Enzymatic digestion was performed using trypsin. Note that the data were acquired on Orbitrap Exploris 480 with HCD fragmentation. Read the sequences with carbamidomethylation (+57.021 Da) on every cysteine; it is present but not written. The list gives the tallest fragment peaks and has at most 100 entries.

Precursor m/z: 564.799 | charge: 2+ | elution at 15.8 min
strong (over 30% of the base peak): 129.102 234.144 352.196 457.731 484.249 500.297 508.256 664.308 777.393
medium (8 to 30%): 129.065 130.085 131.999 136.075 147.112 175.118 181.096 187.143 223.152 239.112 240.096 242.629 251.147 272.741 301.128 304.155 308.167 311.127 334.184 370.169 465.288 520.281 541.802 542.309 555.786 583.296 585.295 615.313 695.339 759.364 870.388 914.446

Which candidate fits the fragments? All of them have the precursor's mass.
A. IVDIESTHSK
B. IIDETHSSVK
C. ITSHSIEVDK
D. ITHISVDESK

Choose D, ITHISVDESK.

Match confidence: very strong, 99%
Annotation: 129.102: y1-H2O, 130.085: y1-NH3, 147.112: y1, 187.143: a2, 234.144: y2, 239.112: internal-TH, 251.147: internal-HI, 334.184: b3-H2O, 352.196: b3, 457.731: y8^2, 465.288: b4, 508.256: y9^2, 555.786: prec-H2O^2, 664.308: y6, 777.393: y7, 914.446: y8